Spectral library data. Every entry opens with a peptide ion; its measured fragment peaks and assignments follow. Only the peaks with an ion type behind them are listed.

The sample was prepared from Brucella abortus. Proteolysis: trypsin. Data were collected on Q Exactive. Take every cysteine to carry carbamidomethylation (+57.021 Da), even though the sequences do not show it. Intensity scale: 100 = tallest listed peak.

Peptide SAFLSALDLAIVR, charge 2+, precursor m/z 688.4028
120.0814 Th / 81 "Imm-F"
131.0815 Th / 6 "a2+"
175.1201 Th / 4 "y1+"
306.1454 Th / 35 "b3+"
571.3919 Th / 23 "y5+"
686.4250 Th / 25 "y6+"
799.5024 Th / 27 "y7+"
870.5363 Th / 35 "y8+"
957.5717 Th / 100 "y9+"
1070.6615 Th / 39 "y10+"
Estimated probability: 99%